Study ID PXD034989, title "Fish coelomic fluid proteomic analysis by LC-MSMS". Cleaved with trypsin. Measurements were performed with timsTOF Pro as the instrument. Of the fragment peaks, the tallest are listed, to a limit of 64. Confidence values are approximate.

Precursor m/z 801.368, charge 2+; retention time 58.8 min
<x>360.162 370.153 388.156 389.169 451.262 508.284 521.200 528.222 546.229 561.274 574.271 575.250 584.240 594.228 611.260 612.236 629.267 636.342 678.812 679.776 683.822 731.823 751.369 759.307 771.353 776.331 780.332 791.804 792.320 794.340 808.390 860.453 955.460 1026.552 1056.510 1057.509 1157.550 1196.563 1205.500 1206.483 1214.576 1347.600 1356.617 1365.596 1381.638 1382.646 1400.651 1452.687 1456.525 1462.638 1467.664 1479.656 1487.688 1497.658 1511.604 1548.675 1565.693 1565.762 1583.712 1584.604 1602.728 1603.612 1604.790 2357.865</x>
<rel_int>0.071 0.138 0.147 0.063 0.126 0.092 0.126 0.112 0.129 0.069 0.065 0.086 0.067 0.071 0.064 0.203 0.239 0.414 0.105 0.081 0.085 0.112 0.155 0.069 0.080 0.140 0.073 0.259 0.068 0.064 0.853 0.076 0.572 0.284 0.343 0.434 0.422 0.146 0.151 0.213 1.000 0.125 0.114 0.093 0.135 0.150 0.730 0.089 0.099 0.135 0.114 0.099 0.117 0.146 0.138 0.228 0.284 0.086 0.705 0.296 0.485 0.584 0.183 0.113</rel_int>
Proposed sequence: NSWGTTFGDQGYIR - 0.99
Modified residues: none
Calculated mass: 1600.7270 Da
Cleavages seen: 11 of 13
From protein: Cathepsin S, ortholog2, tandem duplicate 1 (LOC116049093, A0A8C9XUQ6)
Measured neutral mass: 1600.721 Da
Order not shown by the fragments: Y12-R14
Interpreted peaks:
y11 1214.576
y7 808.390
y12 1400.651
y8 955.460
y9 iso1 1057.509
y10 1157.550
y5 636.342
y9 1056.510
b6-H2O 629.267
y6 751.369
y12-H2O 1382.646
b3 388.156
y11-H2O 1196.563
b7-H2O 776.331
b3-H2O 370.153
b5 546.229
y3 451.262
y13 1487.688
b5-H2O 528.222
y4 508.284
a3 360.162
b7 794.340